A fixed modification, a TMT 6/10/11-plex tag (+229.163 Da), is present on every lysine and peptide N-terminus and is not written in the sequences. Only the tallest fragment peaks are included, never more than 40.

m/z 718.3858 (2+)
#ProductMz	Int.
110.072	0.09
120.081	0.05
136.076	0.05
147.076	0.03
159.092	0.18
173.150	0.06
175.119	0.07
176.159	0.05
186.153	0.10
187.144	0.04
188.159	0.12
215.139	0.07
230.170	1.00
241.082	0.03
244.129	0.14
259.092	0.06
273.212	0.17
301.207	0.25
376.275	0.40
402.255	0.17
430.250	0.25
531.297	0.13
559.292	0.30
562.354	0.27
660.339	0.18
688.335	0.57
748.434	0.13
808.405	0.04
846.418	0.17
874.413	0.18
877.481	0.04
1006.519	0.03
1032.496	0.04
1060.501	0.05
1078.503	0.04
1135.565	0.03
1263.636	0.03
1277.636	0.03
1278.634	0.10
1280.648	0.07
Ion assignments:
* 159.09 = imm. W
* 230.17 = intact tag
* 241.08 = int EE-H2O
* 259.09 = int EE
* 273.21 = a1
* 301.21 = b1
* 376.28 = y1
* 402.26 = a2
* 430.25 = b2
* 531.30 = a3
* 559.29 = b3
* 562.35 = y2
* 660.34 = a4
* 688.34 = b4
* 748.43 = y3
* 846.42 = a5
* 874.41 = b5
* 877.48 = y4
* 1006.52 = y5
* 1032.50 = a6
* 1060.50 = b6
* 1135.57 = y6
Match: AEEEWWK
Match probability: 99%
PTMs: only the fixed ones
Error: +1.5 ppm
Matched intensity: 80%
Cleavages seen: 6 of 6
Protein's organism: Pisum sativum
Measured neutral mass: 1434.757 Da

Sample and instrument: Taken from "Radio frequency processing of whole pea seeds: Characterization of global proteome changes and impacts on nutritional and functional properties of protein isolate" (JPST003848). Organism of origin: Lathyrus oleraceus subsp. oleraceus. The sample: material: seed protein isolate. Digestion protease: trypsin. The measurements used Q Exactive as the mass spectrometer and HCD for fragmentation.